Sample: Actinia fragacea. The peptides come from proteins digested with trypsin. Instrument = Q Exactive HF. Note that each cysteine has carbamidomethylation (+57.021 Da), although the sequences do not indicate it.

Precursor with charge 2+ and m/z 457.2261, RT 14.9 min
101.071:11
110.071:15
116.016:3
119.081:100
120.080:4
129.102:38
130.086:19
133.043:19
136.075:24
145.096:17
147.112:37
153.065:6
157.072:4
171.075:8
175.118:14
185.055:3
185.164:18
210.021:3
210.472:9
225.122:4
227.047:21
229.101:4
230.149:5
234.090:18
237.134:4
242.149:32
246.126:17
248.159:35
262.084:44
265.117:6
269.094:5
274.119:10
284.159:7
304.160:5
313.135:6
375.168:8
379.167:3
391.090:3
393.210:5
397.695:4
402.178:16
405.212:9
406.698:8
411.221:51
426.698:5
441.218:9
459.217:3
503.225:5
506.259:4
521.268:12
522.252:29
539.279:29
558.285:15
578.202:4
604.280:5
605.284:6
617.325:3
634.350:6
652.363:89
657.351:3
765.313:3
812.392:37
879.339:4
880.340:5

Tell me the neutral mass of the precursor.
M = (m/z − 1.00728) × 2 = 912.438 Da.

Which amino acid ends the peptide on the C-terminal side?
It is lysine (K).

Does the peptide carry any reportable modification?
No, none.

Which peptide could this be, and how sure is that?
1) TCLQYTK - 99%

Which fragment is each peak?
ion	m/z
Imm-Q	101.071
y1-H2O	129.102
y1-NH3	130.086
Imm-C(cam)	133.043
Imm-Y	136.075
y1	147.112
y2-H2O	230.149
a2	234.090
internal-LQ	242.149
internal-CL-CO	246.126
y2	248.159
b2	262.084
internal-YT	265.117
internal-CL	274.119
b3	375.168
y3-H2O	393.210
y6-H2O++	397.695
internal-CLQ	402.178
internal-LQY	405.212
y6++	406.698
y3	411.221
b4	503.225
internal-LQYT	506.259
y4-H2O	521.268
y4-NH3	522.252
y4	539.279
y5-H2O	634.350
y5	652.363
y6	812.392

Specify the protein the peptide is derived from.
Aminopeptidase (LOC116303099, A0A6P8IPN2, Actinia tenebrosa), residues 769 to 775.